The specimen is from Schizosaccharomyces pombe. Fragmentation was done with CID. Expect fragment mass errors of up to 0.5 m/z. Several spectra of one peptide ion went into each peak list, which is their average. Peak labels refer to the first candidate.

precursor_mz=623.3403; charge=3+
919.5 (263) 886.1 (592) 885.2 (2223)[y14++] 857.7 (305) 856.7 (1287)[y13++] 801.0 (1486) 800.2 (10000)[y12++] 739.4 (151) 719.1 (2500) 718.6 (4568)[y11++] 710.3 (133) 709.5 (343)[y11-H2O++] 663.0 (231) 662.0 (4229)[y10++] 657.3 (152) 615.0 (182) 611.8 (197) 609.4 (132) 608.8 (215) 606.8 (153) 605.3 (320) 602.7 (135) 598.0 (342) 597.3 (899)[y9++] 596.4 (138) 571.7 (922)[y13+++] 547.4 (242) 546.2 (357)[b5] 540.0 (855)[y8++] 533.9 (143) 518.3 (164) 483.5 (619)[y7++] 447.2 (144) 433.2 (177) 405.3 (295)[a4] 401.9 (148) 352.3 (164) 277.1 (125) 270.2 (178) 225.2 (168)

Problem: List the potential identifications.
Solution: VGIYLEDLYVRPQFR 0.99

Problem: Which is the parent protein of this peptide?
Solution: N-acetyltransferase ats1 (ats1, P79081), residues 83 to 97.

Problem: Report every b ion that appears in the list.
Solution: b5.

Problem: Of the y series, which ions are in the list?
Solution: y7, y8, y9, y10, y11, y12, y13 and y14.

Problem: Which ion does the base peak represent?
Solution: m/z 800.2 represents y12++, namely the last 12 residues (YLEDLYVRPQFR), charge 2+.